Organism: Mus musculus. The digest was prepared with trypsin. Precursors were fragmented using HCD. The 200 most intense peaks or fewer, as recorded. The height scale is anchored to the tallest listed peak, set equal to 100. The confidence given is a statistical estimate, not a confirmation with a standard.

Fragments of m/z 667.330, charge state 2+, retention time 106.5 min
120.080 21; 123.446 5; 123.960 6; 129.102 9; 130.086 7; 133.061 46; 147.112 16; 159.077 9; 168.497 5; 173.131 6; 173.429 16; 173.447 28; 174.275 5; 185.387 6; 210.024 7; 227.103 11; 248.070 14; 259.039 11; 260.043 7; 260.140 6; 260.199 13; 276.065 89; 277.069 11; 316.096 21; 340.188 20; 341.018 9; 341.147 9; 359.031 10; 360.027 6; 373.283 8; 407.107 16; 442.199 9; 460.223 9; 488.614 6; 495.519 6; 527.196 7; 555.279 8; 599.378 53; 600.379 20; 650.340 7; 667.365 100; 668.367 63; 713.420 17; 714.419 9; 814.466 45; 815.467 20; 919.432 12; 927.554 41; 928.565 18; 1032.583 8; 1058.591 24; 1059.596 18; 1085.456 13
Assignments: y1 +K (147.112), y2 +L (260.199), y3 +L (373.283), y5 +PE (599.378), y6 +N (713.420), y7 +T (814.466), y8 +L (927.554), y9 +M (1058.591), b2 +DC(cam) (276.065), b3 +M (407.107), y1-18 (129.102), y1-17 (130.086), a2 (248.070), int. PE (227.103), int. PEL (340.188), int. NPE (341.147), int. MLTN (460.223), b2 iso1 (277.069), y5 iso1 (600.379), y6 iso1 (714.419), y7 iso1 (815.467), y8 iso1 (928.565), y9 iso1 (1059.596)
Rank 1: DC(cam)MLTNPELLK 0.99
Elemental formula: C56H96N14O19S2
Monoisotopic mass: 1332.6418 Da
Share of listed intensity explained: 51%
Taxon: Mus musculus
Observed mass: 1332.645 Da
Order taken from the database: D1-C2, P7-E8